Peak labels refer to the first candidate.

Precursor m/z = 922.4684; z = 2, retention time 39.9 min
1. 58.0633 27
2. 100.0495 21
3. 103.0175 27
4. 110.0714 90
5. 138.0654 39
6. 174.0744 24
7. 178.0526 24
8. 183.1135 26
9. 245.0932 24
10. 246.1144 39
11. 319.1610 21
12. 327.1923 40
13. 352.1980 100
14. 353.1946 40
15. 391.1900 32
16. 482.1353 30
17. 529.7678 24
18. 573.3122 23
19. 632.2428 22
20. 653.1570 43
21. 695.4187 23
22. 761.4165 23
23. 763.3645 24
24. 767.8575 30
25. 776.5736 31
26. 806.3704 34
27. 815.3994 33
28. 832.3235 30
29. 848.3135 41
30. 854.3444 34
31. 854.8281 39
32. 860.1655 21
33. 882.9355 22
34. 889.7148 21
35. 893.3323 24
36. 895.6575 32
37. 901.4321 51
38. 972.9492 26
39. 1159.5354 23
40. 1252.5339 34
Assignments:
mz,ion
319.1610,y3
815.3994,y15(2+)
352.1980,b3
110.0714,imm. H
Sequence: TLHPEDGSPIIVEHGDK [60%]; alternatively something unlisted [40%]
Precursor neutral mass: 1842.922 Da

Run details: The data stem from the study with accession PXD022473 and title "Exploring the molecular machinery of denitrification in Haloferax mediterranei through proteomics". The sample comes from Haloferax mediterranei ATCC 33500. Sample conditions: strain: R-4 (ATCC 33500); material: membrane fraction (detergent micelles); genotype: wild type; treatment: anaerobic with 50 mM nitrate (denitrifying); time: 6 days anaerobic incubation; medium: 20% salt water with 0.5% yeast extract; extract: Triton X-100 solubilised membrane proteins; method: reversed-phase peptide LC, positive ESI QTOF, Auto MS/MS. Proteolysis: trypsin. Frag. method: CID.